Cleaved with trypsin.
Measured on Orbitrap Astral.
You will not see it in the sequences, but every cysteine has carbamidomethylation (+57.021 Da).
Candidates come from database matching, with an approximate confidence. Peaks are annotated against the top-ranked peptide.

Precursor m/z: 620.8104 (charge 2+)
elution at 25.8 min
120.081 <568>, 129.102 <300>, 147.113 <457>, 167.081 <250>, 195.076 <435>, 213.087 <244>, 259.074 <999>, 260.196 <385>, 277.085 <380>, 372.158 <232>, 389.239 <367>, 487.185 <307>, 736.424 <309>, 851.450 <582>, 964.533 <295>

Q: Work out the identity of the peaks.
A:
mz,ion
129.10,y1-H2O
147.11,y1
213.09,b2-CH4SO
259.07,b2-H2O
260.20,y2
277.09,b2
372.16,b3-H2O
389.24,y3
487.19,b4-H2O
736.42,y6
851.45,y7
964.53,y8

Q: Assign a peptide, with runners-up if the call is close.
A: {"EM[Oxidation]LDAYIELK": "very strong"}